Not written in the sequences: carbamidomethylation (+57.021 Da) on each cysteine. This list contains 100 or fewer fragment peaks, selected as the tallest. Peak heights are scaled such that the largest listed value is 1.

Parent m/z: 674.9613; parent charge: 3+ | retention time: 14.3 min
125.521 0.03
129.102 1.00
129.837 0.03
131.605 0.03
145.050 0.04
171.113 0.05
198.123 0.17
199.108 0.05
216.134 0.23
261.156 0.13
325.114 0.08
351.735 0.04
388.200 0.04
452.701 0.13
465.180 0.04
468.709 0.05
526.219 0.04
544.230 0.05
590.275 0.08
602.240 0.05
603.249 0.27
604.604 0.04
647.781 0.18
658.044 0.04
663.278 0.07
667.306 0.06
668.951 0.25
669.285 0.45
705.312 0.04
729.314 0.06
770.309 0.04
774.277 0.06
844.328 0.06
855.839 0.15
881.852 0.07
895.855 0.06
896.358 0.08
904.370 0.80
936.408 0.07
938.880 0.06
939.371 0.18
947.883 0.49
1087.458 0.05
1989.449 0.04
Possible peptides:
#1 KSPGDEDDKDCKEEENK (0.99)
Modified residues: only the fixed ones | Molecular formula: C79H127N23O37S | Precursor mass error: +6.8 ppm | Matched intensity: 84% | Cleavages seen: 9 of 16 | Source protein: Hepatoma-derived growth factor-related protein 3 (HDGFL3, Q9Y3E1) | Location: 161-177 | Measured neutral mass: 2021.862 Da
Fragment assignments:
mz,ion
261.156,y2
936.408,y7
468.709,y7++
526.219,y8++
590.275,y9++
647.781,y10++
855.839,y14++
904.370,y15++
603.249,y15+++
947.883,y16++
216.134,b2
729.314,b7
844.328,b8
1087.458,b10
544.230,b10++
881.852,b15++
938.880,b16++
129.102,y1-H2O
895.855,y15-NH3++
939.371,y16-NH3++
198.123,b2-H2O
199.108,b2-NH3
668.951,precursor-H2O+++
669.285,precursor-NH3+++
896.358,y15-NH3++ isotope

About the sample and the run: The specimen is from Homo sapiens. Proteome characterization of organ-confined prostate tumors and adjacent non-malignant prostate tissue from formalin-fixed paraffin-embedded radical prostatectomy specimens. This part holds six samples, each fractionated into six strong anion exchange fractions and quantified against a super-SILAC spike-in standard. Recorded for this sample: material: prostate tissue, FFPE radical prostatectomy; extract: whole cell protein extract, FASP digest; method: super-SILAC spike-in, SAX fractionation, Q Exactive. The digestion used trypsin. For these spectra the fragmentation method was HCD.